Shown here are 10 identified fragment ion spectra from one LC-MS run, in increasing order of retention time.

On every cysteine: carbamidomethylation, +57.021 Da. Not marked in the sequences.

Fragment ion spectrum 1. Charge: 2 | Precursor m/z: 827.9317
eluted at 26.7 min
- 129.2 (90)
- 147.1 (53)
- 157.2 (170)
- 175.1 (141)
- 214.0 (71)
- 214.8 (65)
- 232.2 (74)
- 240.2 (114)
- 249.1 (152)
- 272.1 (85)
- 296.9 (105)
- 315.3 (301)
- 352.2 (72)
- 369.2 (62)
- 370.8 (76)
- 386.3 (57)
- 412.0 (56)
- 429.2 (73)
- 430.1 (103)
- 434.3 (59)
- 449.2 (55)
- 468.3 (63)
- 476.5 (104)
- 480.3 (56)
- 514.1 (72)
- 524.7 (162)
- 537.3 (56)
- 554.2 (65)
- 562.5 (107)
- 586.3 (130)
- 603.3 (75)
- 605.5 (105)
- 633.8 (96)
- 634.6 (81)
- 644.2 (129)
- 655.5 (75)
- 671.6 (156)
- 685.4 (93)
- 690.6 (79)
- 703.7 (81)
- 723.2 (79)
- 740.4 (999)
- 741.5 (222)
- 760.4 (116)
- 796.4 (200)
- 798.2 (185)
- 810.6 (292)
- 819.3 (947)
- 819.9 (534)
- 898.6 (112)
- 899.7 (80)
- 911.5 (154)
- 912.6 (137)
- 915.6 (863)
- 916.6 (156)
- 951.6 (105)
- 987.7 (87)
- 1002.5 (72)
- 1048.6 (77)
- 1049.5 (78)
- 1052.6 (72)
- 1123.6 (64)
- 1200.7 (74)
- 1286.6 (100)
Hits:
- RQAVVVFDHAYHGR (99%)
Peak labels:
m/z 129.2: a1
m/z 157.2: y1-H2O
m/z 175.1: y1
m/z 214.0: y2-H2O
m/z 232.2: y2
m/z 352.2: y3-NH3
m/z 369.2: y3
m/z 537.3: b5-NH3
m/z 562.5: b10²⁺
m/z 586.3: y5-NH3
m/z 603.3: y5
m/z 723.2: y6-NH3
m/z 740.4: y6
m/z 741.5: y6+i
m/z 819.3: precursor-H2O²⁺
m/z 819.9: precursor-NH3²⁺
m/z 898.6: b8-NH3
m/z 899.7: b8-NH3+i
m/z 915.6: b8
m/z 916.6: b8+i
m/z 1002.5: y8
m/z 1052.6: b9
m/z 1123.6: b10
m/z 1200.7: y10
m/z 1286.6: b11

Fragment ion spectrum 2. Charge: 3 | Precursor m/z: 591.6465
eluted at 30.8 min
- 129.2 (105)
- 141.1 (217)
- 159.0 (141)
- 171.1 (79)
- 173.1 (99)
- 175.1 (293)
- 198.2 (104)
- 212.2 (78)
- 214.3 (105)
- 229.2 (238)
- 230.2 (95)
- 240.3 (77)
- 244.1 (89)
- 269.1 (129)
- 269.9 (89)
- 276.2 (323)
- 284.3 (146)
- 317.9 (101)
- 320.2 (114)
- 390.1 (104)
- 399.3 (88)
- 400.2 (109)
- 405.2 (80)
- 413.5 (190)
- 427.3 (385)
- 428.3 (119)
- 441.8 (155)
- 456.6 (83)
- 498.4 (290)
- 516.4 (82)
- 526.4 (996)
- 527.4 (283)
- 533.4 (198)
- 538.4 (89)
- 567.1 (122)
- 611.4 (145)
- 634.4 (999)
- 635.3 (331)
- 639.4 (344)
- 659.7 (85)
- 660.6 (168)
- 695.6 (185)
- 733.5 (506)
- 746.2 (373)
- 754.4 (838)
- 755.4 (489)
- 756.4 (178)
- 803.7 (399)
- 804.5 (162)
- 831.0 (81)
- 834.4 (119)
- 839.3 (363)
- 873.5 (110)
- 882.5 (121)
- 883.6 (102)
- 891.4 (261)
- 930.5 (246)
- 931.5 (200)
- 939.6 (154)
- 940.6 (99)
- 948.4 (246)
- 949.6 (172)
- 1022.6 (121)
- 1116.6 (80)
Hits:
- RQAAVLDAGGTVTQETR (99%)
Peak labels:
m/z 129.2: a1
m/z 175.1: y1
m/z 214.3: b4²⁺
m/z 276.2: y2
m/z 317.9: y5²⁺
m/z 320.2: b6²⁺
m/z 399.3: a4
m/z 405.2: y3
m/z 413.5: b8²⁺
m/z 427.3: b4
m/z 428.3: b4+i
m/z 441.8: b9²⁺
m/z 498.4: a5
m/z 516.4: y4-NH3
m/z 526.4: b5
m/z 527.4: b5+i
m/z 533.4: y4
m/z 634.4: y5
m/z 635.3: y5+i
m/z 639.4: b6
m/z 733.5: y6
m/z 754.4: b7
m/z 755.4: b7+i
m/z 834.4: y7
m/z 882.5: b9
m/z 891.4: y8
m/z 939.6: b10
m/z 940.6: b10+i
m/z 948.4: y9
m/z 949.6: y9+i
m/z 1022.6: b11-H2O
m/z 1116.6: y11-H2O

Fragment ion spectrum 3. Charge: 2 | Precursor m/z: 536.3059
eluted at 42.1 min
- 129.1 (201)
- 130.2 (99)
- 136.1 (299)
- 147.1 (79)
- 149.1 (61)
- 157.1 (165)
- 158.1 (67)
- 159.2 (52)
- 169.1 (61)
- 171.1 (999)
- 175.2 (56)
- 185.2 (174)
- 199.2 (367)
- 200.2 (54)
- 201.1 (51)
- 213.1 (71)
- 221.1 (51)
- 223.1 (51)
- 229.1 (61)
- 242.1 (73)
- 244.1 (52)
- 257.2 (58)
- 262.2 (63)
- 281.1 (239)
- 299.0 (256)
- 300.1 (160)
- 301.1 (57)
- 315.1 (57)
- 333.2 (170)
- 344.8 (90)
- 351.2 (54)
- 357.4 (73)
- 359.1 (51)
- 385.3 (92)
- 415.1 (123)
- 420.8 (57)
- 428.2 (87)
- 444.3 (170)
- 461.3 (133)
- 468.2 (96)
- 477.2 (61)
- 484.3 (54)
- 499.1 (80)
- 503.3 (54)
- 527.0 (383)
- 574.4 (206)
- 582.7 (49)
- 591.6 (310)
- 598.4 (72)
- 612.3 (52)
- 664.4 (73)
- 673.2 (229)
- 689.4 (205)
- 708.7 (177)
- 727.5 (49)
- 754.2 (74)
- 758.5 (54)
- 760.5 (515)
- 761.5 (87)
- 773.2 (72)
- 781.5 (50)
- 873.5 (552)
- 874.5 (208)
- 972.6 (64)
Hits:
- VVIADLQADK (99%)
Peak labels:
m/z 129.1: y1-H2O
m/z 147.1: y1
m/z 171.1: a2
m/z 199.2: b2
m/z 244.1: y2-H2O
m/z 262.2: y2
m/z 315.1: y3-H2O
m/z 333.2: y3
m/z 428.2: y8-H2O²⁺
m/z 444.3: y4-NH3
m/z 461.3: y4
m/z 527.0: precursor-H2O²⁺
m/z 574.4: y5
m/z 689.4: y6
m/z 760.5: y7
m/z 761.5: y7+i
m/z 873.5: y8
m/z 874.5: y8+i
m/z 972.6: y9

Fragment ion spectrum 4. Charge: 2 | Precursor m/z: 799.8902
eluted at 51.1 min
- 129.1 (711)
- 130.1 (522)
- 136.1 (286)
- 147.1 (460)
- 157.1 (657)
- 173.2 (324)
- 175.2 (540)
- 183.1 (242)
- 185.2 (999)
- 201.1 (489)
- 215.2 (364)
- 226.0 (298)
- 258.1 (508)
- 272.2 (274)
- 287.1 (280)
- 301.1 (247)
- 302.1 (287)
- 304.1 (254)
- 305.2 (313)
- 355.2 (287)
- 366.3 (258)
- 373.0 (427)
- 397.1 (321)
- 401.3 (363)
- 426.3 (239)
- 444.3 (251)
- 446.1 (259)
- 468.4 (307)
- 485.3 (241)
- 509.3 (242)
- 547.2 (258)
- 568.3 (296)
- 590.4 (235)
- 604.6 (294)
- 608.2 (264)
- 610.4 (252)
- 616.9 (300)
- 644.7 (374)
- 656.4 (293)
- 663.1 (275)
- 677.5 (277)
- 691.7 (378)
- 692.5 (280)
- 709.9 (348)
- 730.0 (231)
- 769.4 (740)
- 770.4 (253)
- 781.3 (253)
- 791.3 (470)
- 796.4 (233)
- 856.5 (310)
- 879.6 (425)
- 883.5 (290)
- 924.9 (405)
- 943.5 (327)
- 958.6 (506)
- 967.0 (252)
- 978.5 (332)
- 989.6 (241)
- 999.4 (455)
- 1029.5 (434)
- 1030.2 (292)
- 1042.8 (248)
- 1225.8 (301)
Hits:
- LAEATAVSAEFGM[+15.9949]TGK (99%)
Peak labels:
m/z 129.1: y1-H2O
m/z 147.1: y1
m/z 157.1: a2
m/z 185.2: b2
m/z 305.2: y3
m/z 468.4: b5-H2O
m/z 509.3: y5
m/z 608.2: y12²⁺
m/z 656.4: y6 or b7
m/z 791.3: precursor-H2O²⁺
m/z 796.4: b9-H2O
m/z 856.5: y8
m/z 943.5: y9

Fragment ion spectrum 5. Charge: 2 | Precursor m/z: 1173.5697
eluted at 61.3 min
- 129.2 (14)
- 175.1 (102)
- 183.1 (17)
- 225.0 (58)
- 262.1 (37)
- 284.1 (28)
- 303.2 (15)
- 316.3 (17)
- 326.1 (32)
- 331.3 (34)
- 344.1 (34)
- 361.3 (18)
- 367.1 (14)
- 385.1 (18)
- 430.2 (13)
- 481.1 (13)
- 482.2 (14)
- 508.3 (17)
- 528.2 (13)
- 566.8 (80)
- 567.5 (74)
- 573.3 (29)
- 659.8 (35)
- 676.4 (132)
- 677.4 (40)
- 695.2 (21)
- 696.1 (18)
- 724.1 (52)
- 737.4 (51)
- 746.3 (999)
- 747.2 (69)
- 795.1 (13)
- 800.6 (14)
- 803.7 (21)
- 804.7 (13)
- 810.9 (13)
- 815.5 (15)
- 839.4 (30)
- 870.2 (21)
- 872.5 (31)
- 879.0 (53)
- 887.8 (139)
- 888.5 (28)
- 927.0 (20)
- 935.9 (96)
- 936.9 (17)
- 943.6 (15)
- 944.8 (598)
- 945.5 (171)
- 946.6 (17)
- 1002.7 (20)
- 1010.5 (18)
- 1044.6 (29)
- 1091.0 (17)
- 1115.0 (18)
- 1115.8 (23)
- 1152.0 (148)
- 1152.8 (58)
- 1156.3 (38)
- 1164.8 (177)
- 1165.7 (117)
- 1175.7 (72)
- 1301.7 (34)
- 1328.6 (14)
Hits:
- [+42.0106]-TVTDNPADTAGEATAGRPAFVSR (99%)
Peak labels:
m/z 175.1: y1
m/z 225.0: b2-H2O
m/z 262.1: y2
m/z 326.1: b3-H2O
m/z 508.3: y4
m/z 566.8: y11²⁺
m/z 573.3: b5
m/z 659.8: y13²⁺
m/z 676.4: y6
m/z 677.4: y6+i
m/z 724.1: b7-NH3
m/z 746.3: y15²⁺
m/z 839.4: b8-NH3
m/z 872.5: y8-NH3
m/z 887.8: y18²⁺
m/z 935.9: y19-H2O²⁺ or y19-NH3²⁺
m/z 944.8: y19²⁺
m/z 1044.6: y10-NH3
m/z 1164.8: precursor-H2O²⁺
m/z 1301.7: y13-NH3

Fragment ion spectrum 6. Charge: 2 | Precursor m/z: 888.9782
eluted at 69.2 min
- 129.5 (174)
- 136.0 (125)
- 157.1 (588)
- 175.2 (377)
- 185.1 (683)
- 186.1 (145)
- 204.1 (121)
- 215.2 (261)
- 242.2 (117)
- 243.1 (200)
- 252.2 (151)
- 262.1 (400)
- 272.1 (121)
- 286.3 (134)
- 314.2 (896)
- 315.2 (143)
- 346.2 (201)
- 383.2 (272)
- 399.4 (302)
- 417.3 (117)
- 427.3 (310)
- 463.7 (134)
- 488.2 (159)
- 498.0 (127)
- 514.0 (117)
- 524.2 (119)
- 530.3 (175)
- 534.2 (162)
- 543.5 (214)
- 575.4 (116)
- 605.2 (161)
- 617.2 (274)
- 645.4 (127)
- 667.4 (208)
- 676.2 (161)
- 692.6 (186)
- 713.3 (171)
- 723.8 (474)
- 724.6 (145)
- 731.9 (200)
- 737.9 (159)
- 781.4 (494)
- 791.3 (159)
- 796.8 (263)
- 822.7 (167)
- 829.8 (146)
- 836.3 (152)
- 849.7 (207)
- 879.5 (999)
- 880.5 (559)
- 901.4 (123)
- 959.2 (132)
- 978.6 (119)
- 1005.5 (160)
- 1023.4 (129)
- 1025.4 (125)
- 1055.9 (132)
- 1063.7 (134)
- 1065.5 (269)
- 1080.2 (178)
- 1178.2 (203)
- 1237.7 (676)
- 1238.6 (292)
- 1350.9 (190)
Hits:
- ALEILGDSVPDHLAAAGK (99%)
Peak labels:
m/z 157.1: a2
m/z 185.1: b2
m/z 204.1: y2
m/z 286.3: a3
m/z 314.2: b3
m/z 346.2: y4
m/z 399.4: a4 or y5-H2O
m/z 417.3: y5
m/z 427.3: b4
m/z 530.3: y6
m/z 667.4: y7
m/z 781.4: b8-H2O
m/z 879.5: y9
m/z 978.6: y10
m/z 1065.5: y11
m/z 1237.7: y13
m/z 1238.6: y13+i

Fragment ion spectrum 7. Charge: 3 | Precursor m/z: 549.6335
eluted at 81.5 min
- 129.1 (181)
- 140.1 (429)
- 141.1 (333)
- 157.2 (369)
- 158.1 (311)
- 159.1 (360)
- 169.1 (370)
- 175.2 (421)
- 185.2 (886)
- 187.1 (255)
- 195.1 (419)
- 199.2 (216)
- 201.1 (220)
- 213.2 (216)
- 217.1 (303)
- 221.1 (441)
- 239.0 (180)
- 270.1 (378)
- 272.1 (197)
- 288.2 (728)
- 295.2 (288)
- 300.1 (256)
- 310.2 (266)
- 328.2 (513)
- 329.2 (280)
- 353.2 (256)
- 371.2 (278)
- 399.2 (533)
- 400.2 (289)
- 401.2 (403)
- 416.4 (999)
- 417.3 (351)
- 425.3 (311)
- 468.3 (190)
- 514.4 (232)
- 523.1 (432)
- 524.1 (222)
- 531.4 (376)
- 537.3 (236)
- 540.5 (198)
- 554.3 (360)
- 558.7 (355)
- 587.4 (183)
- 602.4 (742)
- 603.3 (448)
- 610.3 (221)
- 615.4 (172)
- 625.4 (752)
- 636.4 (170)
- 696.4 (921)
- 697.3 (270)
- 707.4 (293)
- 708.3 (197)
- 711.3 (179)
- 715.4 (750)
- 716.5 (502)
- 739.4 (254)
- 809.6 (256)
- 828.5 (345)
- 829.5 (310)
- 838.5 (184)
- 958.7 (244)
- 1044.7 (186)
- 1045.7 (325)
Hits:
- VPALADAAELAAELHR (90%)
Peak labels:
m/z 169.1: a2
m/z 175.2: y1
m/z 213.2: y3²⁺
m/z 295.2: y2-NH3
m/z 353.2: a4
m/z 425.3: y3
m/z 537.3: y4-NH3
m/z 554.3: y4
m/z 610.3: a7
m/z 625.4: y5
m/z 696.4: y6
m/z 697.3: y6+i
m/z 809.6: y7
m/z 838.5: b9

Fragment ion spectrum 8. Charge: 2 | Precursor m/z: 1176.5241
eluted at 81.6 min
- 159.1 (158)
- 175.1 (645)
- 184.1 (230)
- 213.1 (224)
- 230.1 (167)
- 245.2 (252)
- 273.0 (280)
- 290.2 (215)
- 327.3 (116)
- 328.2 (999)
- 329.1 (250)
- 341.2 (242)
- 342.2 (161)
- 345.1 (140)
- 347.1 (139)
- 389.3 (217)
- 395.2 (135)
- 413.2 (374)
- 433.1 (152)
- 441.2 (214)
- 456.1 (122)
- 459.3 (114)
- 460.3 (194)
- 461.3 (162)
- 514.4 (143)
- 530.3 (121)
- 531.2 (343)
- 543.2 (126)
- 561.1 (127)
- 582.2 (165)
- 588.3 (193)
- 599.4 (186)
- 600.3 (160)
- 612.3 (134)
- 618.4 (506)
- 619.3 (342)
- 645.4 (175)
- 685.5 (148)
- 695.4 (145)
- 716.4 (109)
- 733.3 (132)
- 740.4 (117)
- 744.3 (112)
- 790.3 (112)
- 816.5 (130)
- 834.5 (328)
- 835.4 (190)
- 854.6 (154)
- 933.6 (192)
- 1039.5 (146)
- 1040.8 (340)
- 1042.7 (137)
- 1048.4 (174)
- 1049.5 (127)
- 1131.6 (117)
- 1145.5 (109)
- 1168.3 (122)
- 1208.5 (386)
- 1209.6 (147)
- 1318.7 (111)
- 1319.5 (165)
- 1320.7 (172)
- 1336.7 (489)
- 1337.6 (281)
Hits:
- GSGAPDDLFGVQCDVTDSAAVDR (99%)
Peak labels:
m/z 175.1: y1
m/z 184.1: b3-H2O
m/z 245.2: a4
m/z 290.2: y2
m/z 389.3: y3
m/z 460.3: y4
m/z 514.4: y5-NH3
m/z 531.2: y5
m/z 582.2: b7-H2O
m/z 618.4: y6
m/z 685.5: a8
m/z 695.4: b8-H2O
m/z 716.4: y7-NH3
m/z 733.3: y7
m/z 816.5: y8-H2O
m/z 834.5: y8
m/z 835.4: y8+i
m/z 933.6: y9
m/z 1040.8: y19²⁺
m/z 1048.4: y10
m/z 1049.5: y10+i
m/z 1208.5: y11
m/z 1209.6: y11+i
m/z 1318.7: y12-H2O
m/z 1319.5: y12-NH3
m/z 1320.7: y12-NH3+i
m/z 1336.7: y12
m/z 1337.6: y12+i

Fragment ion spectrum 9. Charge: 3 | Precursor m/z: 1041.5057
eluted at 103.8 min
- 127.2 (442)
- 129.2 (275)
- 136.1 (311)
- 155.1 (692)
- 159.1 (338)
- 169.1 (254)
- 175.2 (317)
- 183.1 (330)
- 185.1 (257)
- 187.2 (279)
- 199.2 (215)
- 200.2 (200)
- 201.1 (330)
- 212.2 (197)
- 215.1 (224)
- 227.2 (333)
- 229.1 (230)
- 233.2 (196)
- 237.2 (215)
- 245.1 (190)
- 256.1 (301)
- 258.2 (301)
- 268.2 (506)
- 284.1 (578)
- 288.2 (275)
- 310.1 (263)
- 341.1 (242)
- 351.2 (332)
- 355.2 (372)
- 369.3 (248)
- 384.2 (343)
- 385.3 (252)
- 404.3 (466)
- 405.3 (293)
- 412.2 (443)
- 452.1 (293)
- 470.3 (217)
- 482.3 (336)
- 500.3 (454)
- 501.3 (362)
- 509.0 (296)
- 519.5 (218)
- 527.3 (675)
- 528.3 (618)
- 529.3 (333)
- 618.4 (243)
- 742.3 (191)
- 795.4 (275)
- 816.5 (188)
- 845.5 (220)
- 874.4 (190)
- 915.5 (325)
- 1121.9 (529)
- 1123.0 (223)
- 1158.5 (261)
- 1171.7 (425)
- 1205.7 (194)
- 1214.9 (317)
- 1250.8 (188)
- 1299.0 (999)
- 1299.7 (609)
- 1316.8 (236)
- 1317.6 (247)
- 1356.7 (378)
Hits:
- GPEGADPASVAFDAVDHGISAGADVVVVDTAGR (90%)
Peak labels:
m/z 127.2: a2
m/z 155.1: b2
m/z 175.2: y1
m/z 215.1: y2-NH3
m/z 256.1: a3
m/z 284.1: b3
m/z 341.1: b4
m/z 404.3: y4
m/z 412.2: b5
m/z 527.3: b6
m/z 618.4: y6
m/z 816.5: y8
m/z 915.5: y9
m/z 1121.9: y23²⁺
m/z 1158.5: y12
m/z 1205.7: y25-H2O²⁺
m/z 1214.9: y25²⁺
m/z 1299.0: y27²⁺
m/z 1316.8: y14
m/z 1356.7: y28²⁺ or a15

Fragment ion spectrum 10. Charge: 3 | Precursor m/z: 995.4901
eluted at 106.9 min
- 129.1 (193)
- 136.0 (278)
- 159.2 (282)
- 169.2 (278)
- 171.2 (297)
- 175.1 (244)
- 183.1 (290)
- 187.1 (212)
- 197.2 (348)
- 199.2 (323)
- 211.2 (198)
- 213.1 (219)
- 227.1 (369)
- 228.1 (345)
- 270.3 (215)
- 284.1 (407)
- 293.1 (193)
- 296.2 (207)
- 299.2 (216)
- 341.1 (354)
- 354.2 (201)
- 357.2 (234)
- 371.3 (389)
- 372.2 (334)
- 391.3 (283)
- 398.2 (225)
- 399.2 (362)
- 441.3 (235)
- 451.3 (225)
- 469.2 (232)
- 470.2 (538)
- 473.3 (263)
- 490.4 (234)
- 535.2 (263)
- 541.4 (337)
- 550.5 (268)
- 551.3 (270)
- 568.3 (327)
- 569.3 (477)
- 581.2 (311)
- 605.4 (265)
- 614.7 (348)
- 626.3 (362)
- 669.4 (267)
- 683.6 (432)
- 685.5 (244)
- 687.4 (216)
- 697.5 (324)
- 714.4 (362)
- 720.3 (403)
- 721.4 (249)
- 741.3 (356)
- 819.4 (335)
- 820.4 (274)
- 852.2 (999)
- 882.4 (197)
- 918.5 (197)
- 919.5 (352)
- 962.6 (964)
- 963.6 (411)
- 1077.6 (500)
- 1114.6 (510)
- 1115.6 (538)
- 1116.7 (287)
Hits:
- AGVASTVQPADGEVPEGDNLDPLFDVLMK (90%)
Peak labels:
m/z 129.1: b2
m/z 299.2: b4
m/z 391.3: y3
m/z 469.2: b6-H2O
m/z 473.3: y4-NH3
m/z 490.4: y4
m/z 568.3: b7-H2O
m/z 605.4: y5
m/z 714.4: b8
m/z 852.2: y15²⁺
m/z 882.4: b10
m/z 962.6: y8
m/z 963.6: y8+i
m/z 1077.6: y9

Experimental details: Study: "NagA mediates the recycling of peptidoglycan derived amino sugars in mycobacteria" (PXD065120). The sample material stems from Mycolicibacterium smegmatis. Recorded for this sample: material: whole cells; medium: Middlebrook 7H9; time: mid-exponential phase (OD600 0.8); genotype: wild type. Digestion was done with trypsin. Analysis was carried out on Orbitrap Fusion. Expect fragment mass errors of up to 0.5 m/z.